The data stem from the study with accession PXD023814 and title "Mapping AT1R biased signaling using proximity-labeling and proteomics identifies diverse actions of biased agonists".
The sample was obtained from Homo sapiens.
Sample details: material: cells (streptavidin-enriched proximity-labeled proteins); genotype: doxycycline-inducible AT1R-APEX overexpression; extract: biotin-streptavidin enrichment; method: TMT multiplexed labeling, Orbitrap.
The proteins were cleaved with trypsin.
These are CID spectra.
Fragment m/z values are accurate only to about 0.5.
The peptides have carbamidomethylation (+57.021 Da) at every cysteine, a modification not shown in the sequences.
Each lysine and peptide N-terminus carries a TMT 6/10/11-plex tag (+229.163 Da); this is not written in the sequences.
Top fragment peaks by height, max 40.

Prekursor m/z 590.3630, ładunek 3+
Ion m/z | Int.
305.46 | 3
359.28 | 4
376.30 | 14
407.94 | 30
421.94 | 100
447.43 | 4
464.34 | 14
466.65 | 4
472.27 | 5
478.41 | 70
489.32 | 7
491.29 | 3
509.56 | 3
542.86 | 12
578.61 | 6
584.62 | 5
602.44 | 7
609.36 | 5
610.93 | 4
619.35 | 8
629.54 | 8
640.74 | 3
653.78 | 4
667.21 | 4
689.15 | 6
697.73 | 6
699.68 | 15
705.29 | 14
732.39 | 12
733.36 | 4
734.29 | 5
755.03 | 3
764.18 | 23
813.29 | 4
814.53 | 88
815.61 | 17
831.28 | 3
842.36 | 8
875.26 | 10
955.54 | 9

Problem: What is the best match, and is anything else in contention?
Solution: QAYLHIPDIIK (confident)

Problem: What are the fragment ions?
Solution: 376.30 [y1], 407.94 [y5^2], 421.94 [b5^2], 464.34 [y6^2], 472.27 [y2-NH3], 478.41 [b6^2], 489.32 [y2], 602.44 [y3], 705.29 [b4], 814.53 [y5], 815.61 [y5 M+1], 842.36 [b5], 955.54 [b6]

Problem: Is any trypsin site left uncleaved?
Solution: No missed sites.

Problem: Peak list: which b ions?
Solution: b4, b5 and b6.

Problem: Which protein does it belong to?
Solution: Pyruvate carboxylase, mitochondrial (PC, P11498), residues 94 to 104.